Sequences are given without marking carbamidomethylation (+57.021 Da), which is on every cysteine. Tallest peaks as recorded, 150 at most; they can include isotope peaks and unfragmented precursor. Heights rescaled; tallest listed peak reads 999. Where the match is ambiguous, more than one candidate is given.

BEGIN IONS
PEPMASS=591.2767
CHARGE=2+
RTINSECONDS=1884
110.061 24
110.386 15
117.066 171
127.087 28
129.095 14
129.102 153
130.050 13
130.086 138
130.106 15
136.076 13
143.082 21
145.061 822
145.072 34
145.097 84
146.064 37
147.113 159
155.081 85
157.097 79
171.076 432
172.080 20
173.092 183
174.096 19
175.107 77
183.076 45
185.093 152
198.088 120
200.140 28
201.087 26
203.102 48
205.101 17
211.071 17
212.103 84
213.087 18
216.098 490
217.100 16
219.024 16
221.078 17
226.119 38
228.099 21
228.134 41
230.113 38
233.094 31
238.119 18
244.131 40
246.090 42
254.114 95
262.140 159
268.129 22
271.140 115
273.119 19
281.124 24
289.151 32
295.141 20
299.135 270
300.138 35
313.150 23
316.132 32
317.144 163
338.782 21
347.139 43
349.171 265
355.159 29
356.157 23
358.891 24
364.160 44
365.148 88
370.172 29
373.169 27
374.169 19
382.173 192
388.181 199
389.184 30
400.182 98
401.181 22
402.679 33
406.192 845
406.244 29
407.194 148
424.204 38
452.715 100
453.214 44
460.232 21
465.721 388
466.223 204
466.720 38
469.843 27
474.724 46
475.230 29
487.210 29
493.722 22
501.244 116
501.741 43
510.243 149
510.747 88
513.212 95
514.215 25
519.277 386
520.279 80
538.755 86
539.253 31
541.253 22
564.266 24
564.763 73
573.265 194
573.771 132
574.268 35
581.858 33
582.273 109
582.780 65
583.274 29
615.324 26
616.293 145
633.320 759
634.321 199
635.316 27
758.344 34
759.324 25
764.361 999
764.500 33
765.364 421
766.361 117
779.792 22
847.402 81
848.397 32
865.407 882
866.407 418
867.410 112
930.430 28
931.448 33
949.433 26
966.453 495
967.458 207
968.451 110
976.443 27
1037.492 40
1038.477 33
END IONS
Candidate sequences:
1) SGATTMNIGSDK: 99%
PTMs: none | Precursor mass error: -0.5 ppm | Matched intensity: 75% | Backbone bonds with an ion: 10 of 11 | From protein: Coiled-coil domain-containing protein 43 (CCDC43, Q96MW1) | Measured neutral mass: 1180.539 Da | Residues the ladder does not order: S1-G2
Ion assignments: y1 +K at 147.113; y2 +D at 262.140; y3 +S at 349.171; y4 +G at 406.192; y5 +I at 519.277; y6 +N at 633.320; y7 +M at 764.361; y8 +T at 865.407; y9 +T at 966.453; y10 +A at 1037.492; b2 +SG at 145.061; b3 +A at 216.098; b4 +T at 317.144; y1-H2O at 129.102; y1-NH3 at 130.086; y2-H2O at 244.131; y4-H2O at 388.181; y6-NH3 at 616.293; y8-H2O at 847.402; y8-H2O^2 at 424.204; y9-NH3 at 949.433; y9-H2O^2 at 474.724; y10-H2O^2 at 510.243; y11-H2O^2 at 538.755; b3-H2O at 198.088; b4-H2O at 299.135; b5-H2O at 400.182; b8-H2O at 758.344; a2 at 117.066; a4 at 289.151; prec-H2O^2 at 582.273; internal AT-CO at 145.097; internal AT-H2O at 155.081; internal AT at 173.092; internal TT-CO at 175.107; internal TT-H2O at 185.093; internal NI-CO at 200.140; internal TT at 203.102; internal TM-CO at 205.101; internal GAT-H2O at 212.103; internal NI at 228.134; internal GAT at 230.113; internal TM at 233.094; internal MN at 246.090; internal TMN at 347.139; internal IGSD at 373.169; y1-H2O+i at 130.106; b2+i at 146.064; internal AT+i at 174.096; b3+i at 217.100; b4-H2O+i at 300.138; y4-H2O+i at 389.184; b5-H2O+i at 401.181; y4+i at 407.194; y9-H2O^2+i at 475.230; y10-H2O^2+i at 510.747; y5+i at 520.279; y11-H2O^2+i at 539.253; prec-H2O^2+i at 582.780; y6+i at 634.321; y7+i at 765.364; y7+2i at 766.361; y8+i at 866.407; y8+2i at 867.410; y9+i at 967.458

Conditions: Sample source (organism): Homo sapiens. Peptide fragmentation: HCD.